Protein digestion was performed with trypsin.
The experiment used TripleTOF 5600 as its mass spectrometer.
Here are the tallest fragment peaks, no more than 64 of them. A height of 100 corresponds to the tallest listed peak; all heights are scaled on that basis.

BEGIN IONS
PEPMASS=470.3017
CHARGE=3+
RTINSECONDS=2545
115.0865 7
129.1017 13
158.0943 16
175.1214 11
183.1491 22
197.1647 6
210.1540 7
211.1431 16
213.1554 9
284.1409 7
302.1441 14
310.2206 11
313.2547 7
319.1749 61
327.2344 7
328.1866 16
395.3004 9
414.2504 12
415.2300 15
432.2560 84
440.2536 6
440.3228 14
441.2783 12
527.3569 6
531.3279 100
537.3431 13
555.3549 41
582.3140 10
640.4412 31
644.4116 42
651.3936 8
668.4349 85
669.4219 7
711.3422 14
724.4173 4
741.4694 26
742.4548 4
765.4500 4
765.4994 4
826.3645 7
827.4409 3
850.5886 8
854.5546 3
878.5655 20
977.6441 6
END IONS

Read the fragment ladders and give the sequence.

Precursor record: m/z 470.3017 | charge 3+ | neutral mass 1407.883 Da.

y series | from C-terminus | start H2O + H+ (19.018):
y1 175.1214: +156.1036 = R
y3 319.1749: +144.0535 = a gap consistent with G + S
y4 432.2560: +113.0811 = L/I
y5 531.3279: +99.0719 = V
y6 644.4116: +113.0837 = L/I
y7 741.4694: +97.0578 = P
y8 854.5546: +113.0852 = L/I
Whole peptide (MH+) minus the last y ion: 554.34 = a stretch of undetermined residues

b-ion ladder, read starting at the N-terminus, from a single proton (1.007):
b? 327.2344: +326.2271 = a stretch of undetermined residues
b? 440.3228: +113.0884 = L/I
b? 555.3549: +115.0321 = D
b? 668.4349: +113.0800 = L/I
b? 765.4994: +97.0645 = P
b? 878.5655: +113.0661 = L/I
b? 977.6441: +99.0786 = V

These singly charged ions give only part of the sequence: (326.2271 Da)LDLPLVL(144.0535 Da)R. Read L as L or I.

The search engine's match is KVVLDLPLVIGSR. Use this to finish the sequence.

326.2271 Da is KVV, whose residues add up to 326.232.
144.0535 Da is GS, whose residues add up to 144.053.
Total: 1407.881 Da calculated, 1407.883 Da from the precursor.

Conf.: 99%
What each peak is: [(158.09, "y1-NH3"), (175.12, "y1"), (211.14, "b2-NH3"), (302.14, "y3-NH3"), (319.17, "y3"), (327.23, "b3"), (328.19, "int VLD"), (414.25, "y4-H2O"), (415.23, "y4-NH3"), (432.26, "y4"), (440.32, "b4"), (527.36, "a5"), (531.33, "y5"), (537.34, "b5-H2O"), (555.35, "b5"), (640.44, "a6"), (644.41, "y6"), (668.43, "b6"), (741.47, "y7"), (765.50, "b7"), (854.55, "y8"), (878.57, "b8"), (977.64, "b9")]